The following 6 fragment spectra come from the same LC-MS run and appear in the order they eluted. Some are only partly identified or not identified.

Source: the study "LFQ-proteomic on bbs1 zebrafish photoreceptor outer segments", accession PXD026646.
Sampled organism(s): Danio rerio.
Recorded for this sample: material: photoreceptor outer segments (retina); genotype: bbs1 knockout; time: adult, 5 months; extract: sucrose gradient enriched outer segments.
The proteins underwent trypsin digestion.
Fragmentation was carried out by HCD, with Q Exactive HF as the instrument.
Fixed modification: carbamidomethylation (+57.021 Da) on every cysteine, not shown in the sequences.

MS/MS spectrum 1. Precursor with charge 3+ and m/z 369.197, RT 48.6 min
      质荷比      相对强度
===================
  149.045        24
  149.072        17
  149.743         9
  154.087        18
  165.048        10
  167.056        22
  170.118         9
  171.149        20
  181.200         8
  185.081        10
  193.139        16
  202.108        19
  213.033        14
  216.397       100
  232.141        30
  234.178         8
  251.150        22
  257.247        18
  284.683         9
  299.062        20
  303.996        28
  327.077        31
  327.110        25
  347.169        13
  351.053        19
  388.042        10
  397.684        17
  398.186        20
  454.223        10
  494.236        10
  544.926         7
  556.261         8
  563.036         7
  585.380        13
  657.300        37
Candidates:
1. VVLHYFN(deam)GR (99%)
Backbone bonds with an ion: 6 of 8 | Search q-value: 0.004 | Measured neutral mass: 1104.569 Da
Labelled peaks:
y2 232.141
y3 347.169
y4 494.236
y5 657.300
y6^2 397.684
y7^2 454.223
a2 171.149

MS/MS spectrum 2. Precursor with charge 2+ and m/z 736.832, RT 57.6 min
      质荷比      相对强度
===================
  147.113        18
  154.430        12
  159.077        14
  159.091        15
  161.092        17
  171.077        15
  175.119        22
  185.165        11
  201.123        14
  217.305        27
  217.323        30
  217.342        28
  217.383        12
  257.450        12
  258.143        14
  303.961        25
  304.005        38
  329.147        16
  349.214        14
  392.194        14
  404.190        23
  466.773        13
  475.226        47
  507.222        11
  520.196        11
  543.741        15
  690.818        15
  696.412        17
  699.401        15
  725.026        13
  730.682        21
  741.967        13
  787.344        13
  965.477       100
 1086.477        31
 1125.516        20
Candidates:
1. ASSTCPLTFDNMK at M+1 (99%)
Backbone bonds with an ion: 6 of 12 | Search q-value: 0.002 | Protein: Short/branched chain specific acyl-CoA dehydrogenase, mitochondrial (acadsb, F1QFQ7) | Measured neutral mass: 1471.649 Da (M+1 peak)
Labelled peaks:
y1 147.113
y3 392.194
y4 507.222
y8 965.477
y9 1125.516
b2 159.077
b4-H2O 329.147

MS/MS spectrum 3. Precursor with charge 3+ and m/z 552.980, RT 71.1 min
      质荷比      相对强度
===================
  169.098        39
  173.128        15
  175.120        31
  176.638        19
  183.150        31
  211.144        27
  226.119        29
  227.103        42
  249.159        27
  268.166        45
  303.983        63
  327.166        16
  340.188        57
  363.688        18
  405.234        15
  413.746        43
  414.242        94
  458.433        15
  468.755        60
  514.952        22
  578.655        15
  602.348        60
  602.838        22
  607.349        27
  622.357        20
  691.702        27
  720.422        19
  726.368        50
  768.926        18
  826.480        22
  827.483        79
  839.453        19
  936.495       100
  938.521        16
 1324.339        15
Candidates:
1. LPEIPAVPLSAQQHR at M+1 (90%)
Backbone bonds with an ion: 7 of 14 | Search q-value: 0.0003 | Protein: Sperm-associated antigen 1A (spag1a, F1RBN2) | Measured neutral mass: 1655.918 Da (M+1 peak)
Labelled peaks:
y1 175.120
y6 726.368
y6^2 363.688
y7 839.453
y8 936.495
y8^2 468.755
y14^3 514.952
b2 211.144
b3 340.188
b7 720.422
a2 183.150
int(PAV) 268.166
int(PEIPAV) 607.349

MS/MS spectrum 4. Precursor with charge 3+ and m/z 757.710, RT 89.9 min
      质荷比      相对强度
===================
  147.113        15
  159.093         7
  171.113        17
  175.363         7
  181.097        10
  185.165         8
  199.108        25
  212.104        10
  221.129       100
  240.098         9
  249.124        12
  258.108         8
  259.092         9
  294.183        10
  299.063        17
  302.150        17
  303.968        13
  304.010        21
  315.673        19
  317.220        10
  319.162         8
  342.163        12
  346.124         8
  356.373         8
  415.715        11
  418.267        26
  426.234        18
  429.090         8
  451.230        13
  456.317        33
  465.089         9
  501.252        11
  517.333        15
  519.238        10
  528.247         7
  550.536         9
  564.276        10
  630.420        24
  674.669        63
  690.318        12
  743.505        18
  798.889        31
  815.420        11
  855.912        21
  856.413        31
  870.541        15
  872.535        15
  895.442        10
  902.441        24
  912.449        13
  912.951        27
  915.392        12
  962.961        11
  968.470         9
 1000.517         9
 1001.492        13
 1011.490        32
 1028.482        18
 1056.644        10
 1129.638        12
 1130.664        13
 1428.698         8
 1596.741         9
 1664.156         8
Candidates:
1. TFPTINPATAEVICHVAEGDK at M+1 (80%)
2. TFPTINPATGEIICHVAEGDK at M+1 (15%)
Another sequence also explains some of the peaks.
Measured neutral mass: 2270.108 Da (M+1 peak)
Labelled peaks (first sequence):
y1 147.113
y3 319.162
y5 519.238
y8 915.392
y9 1028.482
y10^2 564.276
y13 1428.698
y15 1596.741
y15^2 798.889
y16^2 855.912
y17^2 912.449
y18^2 962.961
y19^2 1011.490
y19^3 674.669
b2 249.124
a2 221.129
int(AEG-H2O) 240.098
int(AEG) 258.108
int(PTIN) 426.234
y16^2 M+1 856.413
y17^2 M+1 912.951

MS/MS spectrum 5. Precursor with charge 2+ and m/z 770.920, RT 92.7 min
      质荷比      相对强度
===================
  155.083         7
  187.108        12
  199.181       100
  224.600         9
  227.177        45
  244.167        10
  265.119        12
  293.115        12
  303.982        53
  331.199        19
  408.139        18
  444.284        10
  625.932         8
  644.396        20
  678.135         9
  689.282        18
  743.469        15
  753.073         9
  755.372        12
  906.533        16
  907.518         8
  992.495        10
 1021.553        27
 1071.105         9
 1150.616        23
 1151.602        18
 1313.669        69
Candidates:
1. IIYEDYVSILSPK at M+1 (99%)
Backbone bonds with an ion: 9 of 12 | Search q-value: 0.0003 | Protein: Regulator of G-protein signaling 17 isoform X1 (rgs17, A0A8M2B3Q7) | Measured neutral mass: 1539.825 Da (M+1 peak)
Labelled peaks:
y2 244.167
y3 331.199
y4 444.284
y6 644.396
y7 743.469
y8 906.533
y9 1021.553
y10 1150.616
y11 1313.669
b2 227.177
a2 199.181
int(VS) 187.108
int(YE-CO) 265.119
int(YE) 293.115
int(YED) 408.139

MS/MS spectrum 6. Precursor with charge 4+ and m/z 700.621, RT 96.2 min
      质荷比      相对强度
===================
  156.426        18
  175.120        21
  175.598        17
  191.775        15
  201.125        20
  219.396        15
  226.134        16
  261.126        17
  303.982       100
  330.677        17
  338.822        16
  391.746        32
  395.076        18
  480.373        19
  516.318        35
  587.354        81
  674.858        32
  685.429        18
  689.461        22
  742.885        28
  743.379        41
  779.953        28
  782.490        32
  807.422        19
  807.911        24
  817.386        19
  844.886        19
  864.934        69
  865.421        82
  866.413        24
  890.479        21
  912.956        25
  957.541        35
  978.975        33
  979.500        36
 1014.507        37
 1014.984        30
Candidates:
1. RPIAQWHPLQQEEDIDAALAALNAK at M+1 (90%)
Backbone bonds with an ion: 8 of 24 | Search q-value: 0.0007 | Protein: Synaptotagmin-2 isoform X1 (syt2b, A0AC58JWG8) | Measured neutral mass: 2798.455 Da (M+1 peak)
Labelled peaks:
y5 516.318
y6 587.354
y10 957.541
b12^2 742.885
b13^2 807.422
b14^2 864.934
b16^2 978.975
b17^2 1014.507
y2-NH3 201.125
b3-H2O^2 175.120
b15-NH3^2 912.956